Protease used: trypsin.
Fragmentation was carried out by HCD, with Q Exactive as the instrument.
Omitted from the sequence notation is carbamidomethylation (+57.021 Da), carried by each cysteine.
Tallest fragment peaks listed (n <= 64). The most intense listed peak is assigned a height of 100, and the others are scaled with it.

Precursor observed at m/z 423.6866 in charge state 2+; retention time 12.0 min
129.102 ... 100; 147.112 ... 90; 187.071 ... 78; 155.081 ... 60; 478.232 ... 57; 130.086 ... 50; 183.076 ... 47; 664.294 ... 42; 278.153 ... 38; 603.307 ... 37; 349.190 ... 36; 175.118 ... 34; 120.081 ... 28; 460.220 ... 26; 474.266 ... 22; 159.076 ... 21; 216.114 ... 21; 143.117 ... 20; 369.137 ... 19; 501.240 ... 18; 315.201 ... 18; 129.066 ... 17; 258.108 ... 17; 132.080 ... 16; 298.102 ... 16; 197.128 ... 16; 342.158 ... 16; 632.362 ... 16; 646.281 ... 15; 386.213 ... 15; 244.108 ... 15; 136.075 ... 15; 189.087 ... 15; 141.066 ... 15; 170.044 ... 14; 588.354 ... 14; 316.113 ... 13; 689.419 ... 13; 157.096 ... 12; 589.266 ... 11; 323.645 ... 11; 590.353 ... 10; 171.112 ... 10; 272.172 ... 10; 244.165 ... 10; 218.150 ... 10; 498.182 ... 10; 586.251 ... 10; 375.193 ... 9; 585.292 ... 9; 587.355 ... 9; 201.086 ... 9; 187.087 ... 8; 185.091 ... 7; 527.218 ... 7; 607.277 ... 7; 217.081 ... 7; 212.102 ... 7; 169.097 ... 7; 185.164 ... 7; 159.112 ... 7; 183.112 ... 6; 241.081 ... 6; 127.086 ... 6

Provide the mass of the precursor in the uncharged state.
Applying (m/z − 1.00728) × 2 yields 845.359 Da.

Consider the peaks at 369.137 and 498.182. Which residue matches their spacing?
Taking the difference yields 129.045, in agreement with glutamate (E), residue mass 129.043.

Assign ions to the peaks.
147.112 [y1], 278.153 [y2], 349.190 [y3], 478.232 [y4], 607.277 [y5], 664.294 [y6], 183.076 [b2], 369.137 [b4], 498.182 [b5], 129.102 [y1-H2O], 130.086 [y1-NH3], 460.220 [y4-H2O], 589.266 [y5-H2O], 646.281 [y6-H2O], 323.645 [y6-H2O 2+], 155.081 [a2], 212.102 [a3], 258.108 [int. AGE], 298.102 [int. GEE-H2O], 316.113 [int. GEE]

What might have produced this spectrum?
[-17.0265]-QAGEEAMK (0.99)

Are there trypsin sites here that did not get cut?
No missed cleavages.

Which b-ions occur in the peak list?
b2, b4 and b5.

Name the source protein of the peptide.
Calcium sensing receptor, chloroplastic (CAS, Q9FN48), residues 115 to 122; it is shared, with other genes numbering 1.

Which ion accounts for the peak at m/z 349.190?
At m/z 349.190: y3, corresponding to the last 3 residues (AMK), charge 1+.